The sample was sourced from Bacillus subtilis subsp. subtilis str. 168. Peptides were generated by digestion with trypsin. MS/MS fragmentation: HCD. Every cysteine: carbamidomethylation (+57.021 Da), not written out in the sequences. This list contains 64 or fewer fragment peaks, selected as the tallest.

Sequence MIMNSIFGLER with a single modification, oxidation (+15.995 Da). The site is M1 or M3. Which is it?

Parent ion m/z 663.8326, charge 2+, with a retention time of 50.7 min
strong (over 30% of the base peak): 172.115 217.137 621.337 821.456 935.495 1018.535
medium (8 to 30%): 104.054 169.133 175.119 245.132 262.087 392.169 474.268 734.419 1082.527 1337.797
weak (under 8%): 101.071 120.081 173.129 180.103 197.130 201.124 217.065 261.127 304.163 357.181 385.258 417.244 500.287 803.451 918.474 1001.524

So it is M3: MIM(ox)NSIFGLER. Fits M3, not M1: b2 at 245.132 and y9 at 1082.527.

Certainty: near certain, 99%
Annotated peaks: imm. M = 104.05; imm. F = 120.08; internal SI-CO = 173.13; y1 = 175.12; internal SI = 201.12; a2 = 217.14; b2 = 245.13; internal IM(ox) = 261.13; internal M(ox)N = 262.09; y2 = 304.16; b3 = 392.17; y3 = 417.24; y4 = 474.27; y5 = 621.34; y6 = 734.42; y7-H2O = 803.45; y7 = 821.46; y8-NH3 = 918.47; y8 = 935.50; y9-CH4SO = 1018.54; y9 = 1082.53